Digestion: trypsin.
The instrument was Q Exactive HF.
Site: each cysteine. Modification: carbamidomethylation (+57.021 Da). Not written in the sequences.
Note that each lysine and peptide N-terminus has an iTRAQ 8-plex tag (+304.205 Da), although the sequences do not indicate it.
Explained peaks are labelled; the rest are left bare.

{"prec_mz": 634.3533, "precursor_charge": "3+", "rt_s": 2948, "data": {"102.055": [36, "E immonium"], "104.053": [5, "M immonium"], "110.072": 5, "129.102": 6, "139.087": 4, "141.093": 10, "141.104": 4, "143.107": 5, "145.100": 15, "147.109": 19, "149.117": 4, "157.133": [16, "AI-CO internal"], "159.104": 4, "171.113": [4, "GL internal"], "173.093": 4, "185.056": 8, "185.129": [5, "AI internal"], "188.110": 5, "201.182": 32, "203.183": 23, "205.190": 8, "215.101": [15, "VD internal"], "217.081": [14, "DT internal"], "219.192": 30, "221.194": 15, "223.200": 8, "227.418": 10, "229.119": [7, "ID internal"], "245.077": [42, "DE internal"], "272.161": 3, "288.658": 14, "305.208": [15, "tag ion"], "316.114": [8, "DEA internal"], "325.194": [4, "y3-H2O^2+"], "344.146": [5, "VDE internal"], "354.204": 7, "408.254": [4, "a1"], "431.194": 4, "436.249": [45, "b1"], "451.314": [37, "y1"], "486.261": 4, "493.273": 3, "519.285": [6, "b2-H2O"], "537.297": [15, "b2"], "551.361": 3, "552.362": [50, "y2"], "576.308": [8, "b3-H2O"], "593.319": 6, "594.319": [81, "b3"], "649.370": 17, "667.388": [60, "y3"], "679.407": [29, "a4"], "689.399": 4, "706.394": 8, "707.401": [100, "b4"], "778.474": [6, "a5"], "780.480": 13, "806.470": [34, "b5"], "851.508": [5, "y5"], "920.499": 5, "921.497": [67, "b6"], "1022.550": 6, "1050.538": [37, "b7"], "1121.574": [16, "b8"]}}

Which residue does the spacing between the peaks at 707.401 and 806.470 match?
The interval measures 99.069 and matches valine (V), residue mass 99.068.

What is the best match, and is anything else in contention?
MTGLVDEAIDTK
ID confidence: firm, 99%

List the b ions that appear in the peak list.
b1, b2, b3, b4, b5, b6, b7 and b8.